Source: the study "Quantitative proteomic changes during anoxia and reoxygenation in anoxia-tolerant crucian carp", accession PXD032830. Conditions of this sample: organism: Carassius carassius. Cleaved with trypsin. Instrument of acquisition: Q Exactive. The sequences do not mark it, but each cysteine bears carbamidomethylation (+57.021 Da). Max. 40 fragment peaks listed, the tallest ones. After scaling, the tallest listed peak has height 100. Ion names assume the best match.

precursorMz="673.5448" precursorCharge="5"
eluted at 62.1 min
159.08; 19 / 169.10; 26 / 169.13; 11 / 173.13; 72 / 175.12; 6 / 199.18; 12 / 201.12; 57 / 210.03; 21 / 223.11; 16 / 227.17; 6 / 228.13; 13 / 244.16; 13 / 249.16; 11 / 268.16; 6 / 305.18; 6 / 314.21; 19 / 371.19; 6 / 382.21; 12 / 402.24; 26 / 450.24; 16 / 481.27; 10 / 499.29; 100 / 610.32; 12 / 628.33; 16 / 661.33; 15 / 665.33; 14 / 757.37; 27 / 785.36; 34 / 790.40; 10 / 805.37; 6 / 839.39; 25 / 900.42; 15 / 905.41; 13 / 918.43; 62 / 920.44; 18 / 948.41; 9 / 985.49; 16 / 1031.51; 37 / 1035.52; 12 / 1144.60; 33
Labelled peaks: 159.08 = b2, 201.12 = y2-NH3, 244.16 = a3, 268.16 = int GLP, 305.18 = y3, 382.21 = int PAVN, 402.24 = y4, 481.27 = y5-H2O, 499.29 = y5, 610.32 = y6-H2O, 628.33 = y6, 757.37 = y7, 920.44 = y8, 1031.51 = y29+++
Top hit: TGLPAVNIYTDKDTGKPKGDATLSYEEPPSAK
Confidence in the match: 90%
Modified residues: none
Formula: C148H235N37O52
Error: -0.2 ppm
Intensity explained: 42%
Backbone bonds with an ion: 8 of 31
Neutral mass: 3362.688 Da
Stretches of unproven order: T1-G2, P4-S24, S30-K32
Probably mixed in: TVIIEQSWGSPK (2+), giving 314.21 = b3, 661.33 = y6, 918.43 = y8, 1144.60 = y10